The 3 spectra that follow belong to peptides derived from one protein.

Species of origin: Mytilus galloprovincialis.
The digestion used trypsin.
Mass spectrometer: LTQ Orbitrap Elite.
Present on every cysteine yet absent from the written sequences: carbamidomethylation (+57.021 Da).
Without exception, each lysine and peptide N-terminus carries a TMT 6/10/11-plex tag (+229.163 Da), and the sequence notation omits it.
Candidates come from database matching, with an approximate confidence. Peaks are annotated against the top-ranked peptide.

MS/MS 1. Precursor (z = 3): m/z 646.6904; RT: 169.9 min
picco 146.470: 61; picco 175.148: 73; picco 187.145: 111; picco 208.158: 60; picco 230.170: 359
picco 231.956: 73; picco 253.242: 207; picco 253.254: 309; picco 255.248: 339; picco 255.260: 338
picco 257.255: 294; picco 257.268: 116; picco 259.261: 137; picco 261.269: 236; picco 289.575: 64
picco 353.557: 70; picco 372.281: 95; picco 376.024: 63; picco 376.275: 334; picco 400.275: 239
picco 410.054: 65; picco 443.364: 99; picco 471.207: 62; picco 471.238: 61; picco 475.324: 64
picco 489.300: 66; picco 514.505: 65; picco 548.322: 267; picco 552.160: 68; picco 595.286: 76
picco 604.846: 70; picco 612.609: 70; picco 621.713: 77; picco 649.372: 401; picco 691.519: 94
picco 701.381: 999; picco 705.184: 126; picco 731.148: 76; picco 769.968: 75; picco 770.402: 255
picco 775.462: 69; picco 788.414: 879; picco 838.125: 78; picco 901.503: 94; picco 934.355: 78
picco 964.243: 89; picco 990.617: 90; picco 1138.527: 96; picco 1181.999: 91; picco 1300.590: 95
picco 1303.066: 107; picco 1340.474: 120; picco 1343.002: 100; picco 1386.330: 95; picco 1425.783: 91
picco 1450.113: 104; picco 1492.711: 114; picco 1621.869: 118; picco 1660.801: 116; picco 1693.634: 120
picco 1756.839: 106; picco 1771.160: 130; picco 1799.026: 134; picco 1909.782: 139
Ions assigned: 376.275 = y1 +K, 548.322 = y3 +GD, 649.372 = y4 +T, 400.275 = b2 +GL, 701.381 = b4 +WD, 788.414 = b5 +S, 901.503 = b6 +I, 770.402 = b5-H2O, 372.281 = a2, 230.170 = cleaved tag
Hits:
#1 GLWDSISSTLTGDK 0.99

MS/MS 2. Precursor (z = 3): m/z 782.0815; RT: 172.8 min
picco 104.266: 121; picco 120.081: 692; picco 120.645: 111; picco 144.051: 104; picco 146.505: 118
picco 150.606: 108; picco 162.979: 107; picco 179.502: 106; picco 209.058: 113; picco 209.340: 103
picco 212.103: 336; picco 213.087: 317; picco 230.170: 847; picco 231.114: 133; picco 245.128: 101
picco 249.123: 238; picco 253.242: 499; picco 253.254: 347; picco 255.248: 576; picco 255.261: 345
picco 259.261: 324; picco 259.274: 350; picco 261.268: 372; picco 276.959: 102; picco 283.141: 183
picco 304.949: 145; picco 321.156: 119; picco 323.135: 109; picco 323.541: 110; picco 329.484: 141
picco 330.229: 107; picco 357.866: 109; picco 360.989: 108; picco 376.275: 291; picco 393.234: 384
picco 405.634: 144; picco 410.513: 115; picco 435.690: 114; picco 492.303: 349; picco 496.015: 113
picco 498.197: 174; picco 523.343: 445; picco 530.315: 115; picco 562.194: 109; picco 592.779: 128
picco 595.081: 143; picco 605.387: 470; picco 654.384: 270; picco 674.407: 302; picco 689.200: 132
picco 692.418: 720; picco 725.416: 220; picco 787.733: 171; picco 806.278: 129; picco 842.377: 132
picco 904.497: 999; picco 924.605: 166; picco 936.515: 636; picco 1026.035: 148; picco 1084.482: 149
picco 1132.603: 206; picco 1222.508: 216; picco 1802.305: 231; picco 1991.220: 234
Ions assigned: 376.275 = y1 +K, 523.343 = y2 +F, 654.384 = y3 +M, 725.416 = y4 +A, 936.515 = y6 +PN, 393.234 = b1 +Y, 492.303 = b2 +V, 605.387 = b3 +L, 692.418 = b4 +S, 904.497 = b6 +PD, 1132.603 = b8 +VE, 674.407 = b4-H2O, 283.141 = int PNA, 120.081 = imm(F), 230.170 = cleaved tag
Hits:
#1 YVLSPDVEFEPNAMFK 0.99

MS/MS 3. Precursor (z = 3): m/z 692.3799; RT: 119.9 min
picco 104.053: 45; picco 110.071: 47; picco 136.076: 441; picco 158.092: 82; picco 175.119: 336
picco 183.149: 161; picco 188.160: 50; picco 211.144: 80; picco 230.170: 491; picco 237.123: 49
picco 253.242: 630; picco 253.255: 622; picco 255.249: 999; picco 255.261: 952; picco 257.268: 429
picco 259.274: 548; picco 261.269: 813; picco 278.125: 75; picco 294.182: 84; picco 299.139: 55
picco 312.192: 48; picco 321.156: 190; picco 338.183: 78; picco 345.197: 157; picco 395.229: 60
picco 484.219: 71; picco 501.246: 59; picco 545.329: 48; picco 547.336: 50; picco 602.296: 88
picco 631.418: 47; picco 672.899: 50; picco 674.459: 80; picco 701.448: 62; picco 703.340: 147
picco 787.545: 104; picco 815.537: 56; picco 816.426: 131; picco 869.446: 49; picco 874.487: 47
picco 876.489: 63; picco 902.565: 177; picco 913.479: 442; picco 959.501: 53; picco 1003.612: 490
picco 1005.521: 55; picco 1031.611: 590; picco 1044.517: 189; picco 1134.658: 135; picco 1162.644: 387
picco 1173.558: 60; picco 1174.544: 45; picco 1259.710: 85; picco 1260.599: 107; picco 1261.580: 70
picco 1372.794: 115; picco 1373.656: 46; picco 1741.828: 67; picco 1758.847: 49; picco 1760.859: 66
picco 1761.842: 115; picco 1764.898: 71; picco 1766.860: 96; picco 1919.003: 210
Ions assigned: 175.119 = y1 +R, 338.183 = y2 +Y, 501.246 = y3 +Y, 602.296 = y4 +T, 703.340 = y5 +T, 816.426 = y6 +L, 913.479 = y7 +P, 1044.517 = y8 +M, 1173.558 = y9 +E, 1260.599 = y10 +S, 345.197 = b1 +D, 815.537 = b3 +KL, 902.565 = b4 +S, 1031.611 = b5 +E, 1162.644 = b6 +M, 1259.710 = b7 +P, 1372.794 = b8 +L, 158.092 = y1-NH3, 321.156 = y2-NH3, 484.219 = y3-NH3, 674.459 = a2, 787.545 = a3, 1134.658 = a6, 294.182 = int PLT-H2O, 312.192 = int PLT, 104.053 = imm(M), 136.076 = imm(Y), 230.170 = cleaved tag
Hits:
#1 DKLSEMPLTTYYR 0.99

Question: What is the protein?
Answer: UDP-glucose:glycoprotein glucosyltransferase (MGAL_10B055210, A0A8B6CDP2).